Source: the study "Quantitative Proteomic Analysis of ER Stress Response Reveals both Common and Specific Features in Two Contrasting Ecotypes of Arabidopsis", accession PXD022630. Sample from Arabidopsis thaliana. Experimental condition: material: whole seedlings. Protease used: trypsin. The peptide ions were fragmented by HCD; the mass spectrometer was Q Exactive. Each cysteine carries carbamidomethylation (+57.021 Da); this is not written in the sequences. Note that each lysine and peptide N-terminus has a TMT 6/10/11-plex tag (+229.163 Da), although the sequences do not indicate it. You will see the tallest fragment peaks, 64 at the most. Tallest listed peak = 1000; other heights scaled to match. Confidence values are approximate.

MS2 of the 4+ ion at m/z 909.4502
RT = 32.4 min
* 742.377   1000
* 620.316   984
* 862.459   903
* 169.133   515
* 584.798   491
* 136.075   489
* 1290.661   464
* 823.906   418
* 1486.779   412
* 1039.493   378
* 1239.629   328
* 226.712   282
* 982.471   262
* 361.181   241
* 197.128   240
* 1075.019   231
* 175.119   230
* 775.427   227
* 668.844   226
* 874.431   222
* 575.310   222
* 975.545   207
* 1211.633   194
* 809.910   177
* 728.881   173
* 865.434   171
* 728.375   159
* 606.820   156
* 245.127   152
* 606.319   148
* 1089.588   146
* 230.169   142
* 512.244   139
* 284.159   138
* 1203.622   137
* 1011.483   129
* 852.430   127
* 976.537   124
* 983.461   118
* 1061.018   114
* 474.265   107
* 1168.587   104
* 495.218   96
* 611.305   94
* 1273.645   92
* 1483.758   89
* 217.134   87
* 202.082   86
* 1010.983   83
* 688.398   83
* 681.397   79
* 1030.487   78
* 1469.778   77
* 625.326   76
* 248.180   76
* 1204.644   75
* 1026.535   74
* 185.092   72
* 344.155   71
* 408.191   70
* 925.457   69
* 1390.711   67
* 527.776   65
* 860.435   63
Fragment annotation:
immonium Y 136.075
PV-CO internal 169.133
y1 175.119
PS internal 185.092
PV internal 197.128
SN internal 202.082
PF-CO internal 217.134
tag ion 230.169
PF internal 245.127
PVS internal 284.159
y3-NH3 344.155
y3 361.181
PFY internal 408.191
y4 474.265
PVSNN internal 512.244
b7++ 527.776
y5 575.310
b8++ 584.798
b9-H2O++ 611.305
b9++ 620.316
PVSNNI internal 625.326
b10++ 668.844
y6 688.398
b11++ 742.377
y7 775.427
b12++ 823.906
y8 862.459
b13-H2O++ 865.434
b13++ 874.431
y9 975.545
y9 isotope 976.537
b15++ 982.471
b16++ 1010.983
b16++ isotope 1011.483
b17-H2O++ 1030.487
b17++ 1039.493
b18++ 1075.019
y10 1089.588
b8 1168.587
y11 1203.622
y11 isotope 1204.644
a9 1211.633
b9 1239.629
y12 1290.661
b11 1483.758
y14 1486.779
Best match: YRPSSAYNAPFYTTN(+0.98)GGAPVSNNISSLTIGER
Match confidence: high
Mods: deamidation on N15
Molecular formula: C157[13C]4H245N42[15N]O53
Monoisotopic mass: 3633.7902 Da
Precursor mass error: -5.1 ppm
Intensity explained: 84%
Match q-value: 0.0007
Precursor neutral mass: 3633.772 Da